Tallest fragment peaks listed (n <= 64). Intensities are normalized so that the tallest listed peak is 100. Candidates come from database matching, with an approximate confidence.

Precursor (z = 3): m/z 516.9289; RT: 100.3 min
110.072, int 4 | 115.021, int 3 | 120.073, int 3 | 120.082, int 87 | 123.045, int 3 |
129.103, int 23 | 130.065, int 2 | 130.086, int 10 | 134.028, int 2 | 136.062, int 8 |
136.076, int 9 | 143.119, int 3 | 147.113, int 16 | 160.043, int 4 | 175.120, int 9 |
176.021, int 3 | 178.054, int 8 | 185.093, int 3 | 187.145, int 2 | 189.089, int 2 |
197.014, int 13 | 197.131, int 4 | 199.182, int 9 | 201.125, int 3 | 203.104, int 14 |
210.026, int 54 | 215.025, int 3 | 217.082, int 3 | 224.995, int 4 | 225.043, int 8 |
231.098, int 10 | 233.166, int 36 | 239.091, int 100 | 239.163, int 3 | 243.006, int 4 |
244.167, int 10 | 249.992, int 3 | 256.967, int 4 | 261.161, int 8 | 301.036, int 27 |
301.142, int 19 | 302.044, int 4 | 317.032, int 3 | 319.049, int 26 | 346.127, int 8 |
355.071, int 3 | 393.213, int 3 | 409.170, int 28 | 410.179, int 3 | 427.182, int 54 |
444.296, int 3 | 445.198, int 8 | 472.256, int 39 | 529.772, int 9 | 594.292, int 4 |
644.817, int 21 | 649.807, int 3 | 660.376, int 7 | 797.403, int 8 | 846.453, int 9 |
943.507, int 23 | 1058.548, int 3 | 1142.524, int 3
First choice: FLTEDPWERLDK
Conf.: confident
Not ruled out: none
Modified residues: none
Chemical formula: C71H105N17O22
Calculated monoisotopic mass: 1547.7620 Da
Precursor mass error: +1.8 ppm
Matched intensity: 38%
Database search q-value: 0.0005
Order taken from the database: F1-L2, E8-D11
What each peak is:
147.11	y_1
660.38	y_5
846.45	y_6
943.51	y_7
472.26	y_7++
529.77	y_8++
594.29	y_9++
644.82	y_10++
261.16	b_2
129.10	y_1-H2O
130.09	y_1-NH3
233.17	a_2
346.13	internal TED
797.40	internal PWERLD
120.08	imm F

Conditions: For digestion, trypsin was used. Acquisition was done on Q Exactive.